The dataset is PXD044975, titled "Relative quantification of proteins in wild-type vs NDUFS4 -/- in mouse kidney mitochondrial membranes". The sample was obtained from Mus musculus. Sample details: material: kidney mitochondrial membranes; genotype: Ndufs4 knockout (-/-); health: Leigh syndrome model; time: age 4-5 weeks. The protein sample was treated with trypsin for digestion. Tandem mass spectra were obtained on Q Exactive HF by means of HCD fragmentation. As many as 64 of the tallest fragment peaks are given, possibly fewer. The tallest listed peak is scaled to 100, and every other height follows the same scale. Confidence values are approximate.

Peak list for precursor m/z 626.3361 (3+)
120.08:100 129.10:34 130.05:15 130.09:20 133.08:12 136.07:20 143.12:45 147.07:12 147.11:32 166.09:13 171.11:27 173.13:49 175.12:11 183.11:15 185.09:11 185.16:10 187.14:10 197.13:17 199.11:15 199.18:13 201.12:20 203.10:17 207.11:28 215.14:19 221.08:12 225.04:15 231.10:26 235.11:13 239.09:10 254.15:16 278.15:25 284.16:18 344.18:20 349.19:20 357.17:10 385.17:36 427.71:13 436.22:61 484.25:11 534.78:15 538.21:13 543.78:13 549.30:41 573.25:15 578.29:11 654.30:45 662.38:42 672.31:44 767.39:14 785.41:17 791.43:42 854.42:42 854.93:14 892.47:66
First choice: TPTGESVISITELISAMK - near certain
Monoisotopic mass: 1875.9863 Da; Mass error: +0.1 ppm; Intensity explained: 63%; Backbone bonds with an ion: 12 of 17; Source protein: Mitochondrial proton/calcium exchanger protein (Letm1, Q9Z2I0); Protein positions: 640-657; Protein's organism: Mus musculus; Observed mass: 1875.986 Da; Specificity: one end was not made by the enzyme
Assignments:
120.08 100 n/a
129.10 34 y1-18
130.05 15 n/a
130.09 20 y1-17
133.08 12 n/a
136.07 20 n/a
143.12 45 n/a
147.07 12 n/a
147.11 32 y1
166.09 13 n/a
171.11 27 a2
173.13 49 internal IS-28
175.12 11 n/a
183.11 15 internal IS-18
185.09 11 n/a
185.16 10 n/a
187.14 10 internal IT-28
197.13 17 internal IT-18
199.11 15 b2
199.18 13 n/a
201.12 20 internal IS
203.10 17 internal TE-28
207.11 28 n/a
215.14 19 internal IT
221.08 12 n/a
225.04 15 n/a
231.10 26 internal TE
235.11 13 n/a
239.09 10 n/a
254.15 16 n/a
278.15 25 y2
284.16 18 n/a
344.18 20 internal ITE
349.19 20 y3
357.17 10 b4
385.17 36 internal PTGE
427.71 13 n/a
436.22 61 y4
484.25 11 n/a
534.78 15 n/a
538.21 13 n/a
543.78 13 n/a
549.30 41 y5
573.25 15 b6
578.29 11 n/a
654.30 45 b7-18
662.38 42 y6
672.31 44 b7
767.39 14 b8-18
785.41 17 n/a
791.43 42 y7
854.42 42 b9-18
854.93 14 n/a
892.47 66 y8